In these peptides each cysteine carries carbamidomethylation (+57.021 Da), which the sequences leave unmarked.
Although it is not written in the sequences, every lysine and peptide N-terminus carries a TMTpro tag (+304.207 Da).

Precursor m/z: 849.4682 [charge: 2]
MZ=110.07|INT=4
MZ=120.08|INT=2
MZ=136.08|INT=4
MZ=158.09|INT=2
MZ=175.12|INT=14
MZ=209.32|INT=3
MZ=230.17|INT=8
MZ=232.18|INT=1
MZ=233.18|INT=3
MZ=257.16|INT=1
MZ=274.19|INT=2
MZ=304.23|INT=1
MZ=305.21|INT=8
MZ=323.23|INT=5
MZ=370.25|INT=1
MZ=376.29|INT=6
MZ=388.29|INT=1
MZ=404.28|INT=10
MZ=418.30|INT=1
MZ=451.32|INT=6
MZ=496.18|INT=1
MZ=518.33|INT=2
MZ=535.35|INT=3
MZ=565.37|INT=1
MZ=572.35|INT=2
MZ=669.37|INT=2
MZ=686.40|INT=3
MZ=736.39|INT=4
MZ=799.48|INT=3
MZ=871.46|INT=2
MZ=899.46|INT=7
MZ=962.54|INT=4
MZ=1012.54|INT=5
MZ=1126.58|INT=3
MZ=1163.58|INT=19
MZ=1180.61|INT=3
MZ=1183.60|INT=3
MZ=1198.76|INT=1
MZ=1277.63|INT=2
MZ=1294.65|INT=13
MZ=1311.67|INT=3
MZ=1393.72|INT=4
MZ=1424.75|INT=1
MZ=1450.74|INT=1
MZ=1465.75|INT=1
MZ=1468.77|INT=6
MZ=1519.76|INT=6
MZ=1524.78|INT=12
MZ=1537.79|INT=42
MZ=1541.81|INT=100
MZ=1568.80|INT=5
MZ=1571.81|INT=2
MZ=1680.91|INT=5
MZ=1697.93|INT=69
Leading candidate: VNW(diox)YLNGQLVR
Reliability: fairly confident, 90%
Backbone bonds with an ion: 10 of 10
Marked peaks:
ion	m/z
y1	175.12
y2	274.19
y5	572.35
y6	686.40
y7	799.48
y8	962.54
y9	1180.61
y10	1294.65
b1	404.28
b2	518.33
b3	736.39
b4	899.46
b5	1012.54
b6	1126.58
b7	1183.60
b8	1311.67
b9	1424.75
y1-NH3	158.09
y2-NH3	257.16
y3-NH3	370.25
y6-NH3	669.37
y9-NH3	1163.58
y10-NH3	1277.63
a1	376.29
a4	871.46
parent	1697.93
internal NW(diox)Y	496.18
imm. Y	136.08
tag ion	305.21

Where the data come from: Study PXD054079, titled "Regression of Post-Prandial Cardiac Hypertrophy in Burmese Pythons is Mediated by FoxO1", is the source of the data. Sample species: Python bivittatus. Sample details: material: heart ventricle tissue; mixed: pooled feeding timepoints (TMT multiplex). The protease here was trypsin. Instrument: Q Exactive HF-X. Fragment m/z values are singly charged equivalents where a charge could be assigned, and as recorded otherwise.